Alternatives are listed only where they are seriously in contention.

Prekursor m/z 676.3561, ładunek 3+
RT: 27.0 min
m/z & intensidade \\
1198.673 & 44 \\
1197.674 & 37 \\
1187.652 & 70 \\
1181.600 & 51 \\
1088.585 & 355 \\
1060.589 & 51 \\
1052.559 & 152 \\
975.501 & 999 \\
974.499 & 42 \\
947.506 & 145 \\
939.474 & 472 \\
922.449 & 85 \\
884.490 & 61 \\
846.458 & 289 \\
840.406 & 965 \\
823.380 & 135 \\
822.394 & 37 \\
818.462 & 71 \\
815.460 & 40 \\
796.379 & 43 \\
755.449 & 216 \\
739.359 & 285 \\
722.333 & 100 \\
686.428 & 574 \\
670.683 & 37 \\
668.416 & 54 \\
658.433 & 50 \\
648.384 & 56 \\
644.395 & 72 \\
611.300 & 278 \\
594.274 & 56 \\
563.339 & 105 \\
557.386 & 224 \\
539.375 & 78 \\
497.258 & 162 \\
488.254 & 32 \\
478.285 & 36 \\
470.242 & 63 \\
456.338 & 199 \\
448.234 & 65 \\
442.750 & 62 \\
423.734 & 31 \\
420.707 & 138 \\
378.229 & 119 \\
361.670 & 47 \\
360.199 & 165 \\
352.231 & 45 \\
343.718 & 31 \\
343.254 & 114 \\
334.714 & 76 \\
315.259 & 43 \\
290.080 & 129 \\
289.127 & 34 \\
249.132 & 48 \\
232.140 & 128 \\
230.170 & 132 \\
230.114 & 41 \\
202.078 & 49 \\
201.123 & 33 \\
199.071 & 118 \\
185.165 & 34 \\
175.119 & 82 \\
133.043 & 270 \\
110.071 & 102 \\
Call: (tmt)-ILTEC(cam)ELVTQNHQGR (prob. 99%)
PTMs: a TMT 6/10/11-plex tag on the N-terminus and carbamidomethylation on C5
Molecular formula: C82[13C]4H144N25[15N]O28S
Calculated monoisotopic mass: 2026.0469 Da
Share of listed intensity explained: 84%
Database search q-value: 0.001
Neutral mass: 2026.046 Da
Order not shown by the fragments: none
Fragment matches: 975.501 is b6 | 840.406 is y7 | 686.428 is b4 | 939.474 is y8 | 1088.585 is b7 | 846.458 is b5 | 739.359 is y6 | 611.300 is y5 | 133.043 is imm C(cam) | 557.386 is b3 | 456.338 is b2 | 360.199 is y3 | 497.258 is y4 | 1052.559 is y9 | 947.506 is a6 | 420.707 is y7^2+ | 823.380 is y7-NH3 | 230.170 is tag ion | 290.080 is int(EC(cam)) | 232.140 is y2 | 343.254 is b1 | 110.071 is imm H | 722.333 is y6-NH3 | 922.449 is y8-NH3 | 175.119 is y1 | 539.375 is b3-H2O | 818.462 is a5 | 1187.652 is b8 | 470.242 is y8^2+ | 594.274 is y5-NH3 | 668.416 is b4-H2O | 1181.600 is y10 | 1060.589 is a7 | 658.433 is a4 | 249.132 is y4^2+ | 361.670 is y6-NH3^2+ | 315.259 is a1 | 230.114 is int(TQ) | 822.394 is y7-H2O | 670.683 is parent-NH3^3+ | 201.123 is int(VT)

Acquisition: The analysed material came from Chryseobacterium sp. P567. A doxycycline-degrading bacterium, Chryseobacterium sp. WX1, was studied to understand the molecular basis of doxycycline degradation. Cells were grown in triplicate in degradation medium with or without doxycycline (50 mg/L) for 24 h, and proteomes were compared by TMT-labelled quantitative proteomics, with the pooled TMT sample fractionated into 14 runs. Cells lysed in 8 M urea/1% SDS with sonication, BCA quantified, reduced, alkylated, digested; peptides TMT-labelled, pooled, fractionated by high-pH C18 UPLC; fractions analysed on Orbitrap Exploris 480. Sample conditions: strain: WX1; material: cells; time: 24 h; medium: doxycycline degradation medium. Digested with trypsin. Mass spectrometer Orbitrap Exploris 480, fragmentation HCD.